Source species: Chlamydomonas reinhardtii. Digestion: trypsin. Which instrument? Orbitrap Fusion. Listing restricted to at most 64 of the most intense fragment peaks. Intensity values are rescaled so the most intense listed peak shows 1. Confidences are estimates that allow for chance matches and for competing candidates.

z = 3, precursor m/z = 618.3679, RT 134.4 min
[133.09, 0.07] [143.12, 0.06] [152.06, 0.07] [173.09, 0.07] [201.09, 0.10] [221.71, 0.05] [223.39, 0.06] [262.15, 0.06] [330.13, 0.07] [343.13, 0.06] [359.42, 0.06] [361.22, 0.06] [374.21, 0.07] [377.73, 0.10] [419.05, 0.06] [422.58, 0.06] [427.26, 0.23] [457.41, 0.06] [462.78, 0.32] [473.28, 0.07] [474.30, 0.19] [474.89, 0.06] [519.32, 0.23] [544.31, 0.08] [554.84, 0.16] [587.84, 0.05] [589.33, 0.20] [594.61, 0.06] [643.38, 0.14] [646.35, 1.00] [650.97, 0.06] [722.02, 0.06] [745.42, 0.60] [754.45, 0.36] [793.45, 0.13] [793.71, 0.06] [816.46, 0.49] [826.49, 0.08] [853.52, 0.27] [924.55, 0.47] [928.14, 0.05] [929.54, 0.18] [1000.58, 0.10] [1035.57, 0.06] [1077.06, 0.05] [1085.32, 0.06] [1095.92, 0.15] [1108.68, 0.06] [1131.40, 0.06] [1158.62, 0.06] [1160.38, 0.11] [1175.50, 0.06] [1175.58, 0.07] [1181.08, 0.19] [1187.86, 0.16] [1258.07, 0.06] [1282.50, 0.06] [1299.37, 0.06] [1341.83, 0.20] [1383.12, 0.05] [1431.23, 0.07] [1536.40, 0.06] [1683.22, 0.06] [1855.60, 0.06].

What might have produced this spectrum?
VPIAPYLVALAVGDLVSR - 0.99

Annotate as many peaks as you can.
262.15 y2
361.22 y3
474.30 y4
589.33 y5
646.35 y6
745.42 y7
816.46 y8
929.54 y9
1000.58 y10
754.45 b7
853.52 b8
924.55 b9
1108.68 b11
374.21 PYL internal
473.28 PYLV internal
544.31 PYLVA internal

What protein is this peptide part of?
Leucine aminopeptidase (CHLRE_13g585900v5, A0A2K3D0P6), residues 225 to 242.

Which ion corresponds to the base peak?
m/z 646.35 is due to y6, that is, the last 6 residues (GDLVSR), charge 1+.